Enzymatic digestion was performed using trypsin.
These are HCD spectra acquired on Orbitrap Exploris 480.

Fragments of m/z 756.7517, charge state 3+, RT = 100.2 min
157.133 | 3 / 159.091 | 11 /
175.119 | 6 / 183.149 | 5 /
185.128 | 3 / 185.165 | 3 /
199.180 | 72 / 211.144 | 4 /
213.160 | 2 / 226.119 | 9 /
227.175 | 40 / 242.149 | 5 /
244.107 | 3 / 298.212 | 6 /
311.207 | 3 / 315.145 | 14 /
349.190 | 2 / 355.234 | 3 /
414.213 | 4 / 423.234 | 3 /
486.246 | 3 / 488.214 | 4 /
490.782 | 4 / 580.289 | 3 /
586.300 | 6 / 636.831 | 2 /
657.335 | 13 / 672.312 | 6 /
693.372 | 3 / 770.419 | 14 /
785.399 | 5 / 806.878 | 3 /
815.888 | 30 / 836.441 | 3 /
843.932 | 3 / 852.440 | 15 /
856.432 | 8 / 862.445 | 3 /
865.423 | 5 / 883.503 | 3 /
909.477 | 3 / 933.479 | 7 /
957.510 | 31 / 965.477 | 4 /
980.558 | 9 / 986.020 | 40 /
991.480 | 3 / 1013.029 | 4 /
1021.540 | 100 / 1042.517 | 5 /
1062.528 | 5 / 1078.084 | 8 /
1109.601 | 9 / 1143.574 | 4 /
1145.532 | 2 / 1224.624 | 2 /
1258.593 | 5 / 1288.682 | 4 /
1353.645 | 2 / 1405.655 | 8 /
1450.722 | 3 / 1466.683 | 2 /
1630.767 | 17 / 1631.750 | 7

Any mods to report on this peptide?
No modifications to list.

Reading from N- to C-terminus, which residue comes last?
R = arginine.

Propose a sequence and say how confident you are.
* LLAGPLPRPEDEPLLAYFTR (very high, 99%)

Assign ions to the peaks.
1021.540 (y(18)^2) | 199.180 (a(2)) | 986.020 (y(17)^2) | 227.175 (b(2)) | 957.510 (y(16)^2) | 852.440 (y(14)^2) | 770.419 (y(6)) | 657.335 (y(5)) | 1109.601 (y(9)) | 980.558 (y(8)) | 226.119 (AGP internal) | 1078.084 (y(19)^2) | 175.119 (y(1)) | 586.300 (y(4)) | 298.212 (b(3)) | 183.149 (PL-28 internal) | 242.149 (LAG internal) | 1288.682 (b(12)) | 211.144 (PL internal) | 1013.029 (y(18)-17^2) | 490.782 (y(8)^2) | 693.372 (b(13)^2) | 843.932 (y(14)-17^2) | 185.128 (LA internal) | 883.503 (y(7)) | 355.234 (b(4)) | 157.133 (LA-28 internal) | 423.234 (y(3)) | 1450.722 (y(12)) | 1224.624 (y(10))

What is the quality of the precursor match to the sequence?
From the calculated m/z, 756.7511, an error of +0.8 ppm follows.